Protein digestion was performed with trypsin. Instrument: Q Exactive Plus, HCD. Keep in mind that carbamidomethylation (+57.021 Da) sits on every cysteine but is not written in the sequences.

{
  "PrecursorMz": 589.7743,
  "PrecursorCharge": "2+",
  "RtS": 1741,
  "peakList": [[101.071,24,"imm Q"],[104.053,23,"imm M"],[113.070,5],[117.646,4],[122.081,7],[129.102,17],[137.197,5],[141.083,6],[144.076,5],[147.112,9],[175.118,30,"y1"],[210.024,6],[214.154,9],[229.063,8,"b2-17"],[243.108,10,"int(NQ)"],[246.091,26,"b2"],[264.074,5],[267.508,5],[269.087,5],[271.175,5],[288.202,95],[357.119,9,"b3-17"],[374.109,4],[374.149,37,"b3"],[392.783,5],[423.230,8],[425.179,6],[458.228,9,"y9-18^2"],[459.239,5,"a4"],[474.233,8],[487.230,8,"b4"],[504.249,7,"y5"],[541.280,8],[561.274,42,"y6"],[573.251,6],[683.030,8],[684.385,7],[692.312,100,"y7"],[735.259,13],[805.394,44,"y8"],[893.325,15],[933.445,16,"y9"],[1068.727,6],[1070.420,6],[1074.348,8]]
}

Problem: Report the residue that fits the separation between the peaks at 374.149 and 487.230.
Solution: The two peaks differ by 113.081; this matches leucine or isoleucine (L/I), residue mass 113.084.

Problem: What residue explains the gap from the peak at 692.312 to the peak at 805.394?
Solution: The distance between the peaks is 113.082, which fits the residue mass of leucine or isoleucine (L/I), 113.084.

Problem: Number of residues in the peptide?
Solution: Its length is 11 residues.

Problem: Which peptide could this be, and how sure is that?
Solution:
- MNQIMGSQGGR - 99%